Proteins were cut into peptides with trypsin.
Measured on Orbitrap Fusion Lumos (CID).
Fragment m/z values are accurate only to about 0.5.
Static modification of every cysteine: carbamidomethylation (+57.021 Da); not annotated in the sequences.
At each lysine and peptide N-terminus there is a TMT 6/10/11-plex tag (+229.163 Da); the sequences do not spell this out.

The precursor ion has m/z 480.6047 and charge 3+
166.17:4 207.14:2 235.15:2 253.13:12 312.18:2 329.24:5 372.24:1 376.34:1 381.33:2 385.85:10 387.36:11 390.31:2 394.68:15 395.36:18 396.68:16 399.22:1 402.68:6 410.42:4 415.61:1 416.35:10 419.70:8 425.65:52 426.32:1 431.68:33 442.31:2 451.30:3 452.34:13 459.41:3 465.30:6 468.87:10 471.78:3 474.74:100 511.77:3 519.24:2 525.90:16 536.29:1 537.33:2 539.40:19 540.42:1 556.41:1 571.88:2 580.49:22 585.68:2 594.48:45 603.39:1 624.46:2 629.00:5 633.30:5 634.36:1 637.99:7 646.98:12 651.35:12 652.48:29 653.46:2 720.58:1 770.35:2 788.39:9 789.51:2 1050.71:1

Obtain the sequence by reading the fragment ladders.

The precursor ion (m/z 480.6047, charge 3+) has a neutral mass of 1438.792 Da.

y series, reading in from the C-terminus, initial value water plus a proton (19.018):
y1 166.17: +147.15 = F
y2 253.13: +86.96 = S
y3 390.31: +137.18 = H
y4 537.33: +147.02 = F
y5 651.35: +114.02 = N
y6 788.39: +137.04 = H
Last y -> MH+ (whole peptide): 651.41 = an unread stretch

b ladder, read from the N-terminal end, beginning with a proton (1.007):
b1 329.24: +328.23 = V with the terminal +229.16
b2 426.32: +97.08 = P
b3 539.40: +113.08 = L/I
b4 652.48: +113.08 = L/I

The matching peptide is VPLLHNFHSF; 1438.792 Da is its calculated mass. Caveat: nothing in these steps tells L from I.

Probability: 0.99
Peak identities:
mz,ion
166.17,y1
253.13,y2
329.24,b1
385.85,y6-H2O(2+)
390.31,y3
394.68,y6(2+)
395.36,b5(2+)
396.68,b8(3+)
425.65,b9(3+)
426.32,b2
451.30,y7(2+)
452.34,b6(2+)
474.74,p-H2O(3+)
525.90,b7(2+)
537.33,y4
539.40,b3
540.42,b3 isotope
594.48,b8(2+)
629.00,b9-H2O(2+)
633.30,y5-H2O
634.36,y5-H2O isotope
637.99,b9(2+)
651.35,y5
652.48,b4
653.46,b4 isotope
770.35,y6-H2O
788.39,y6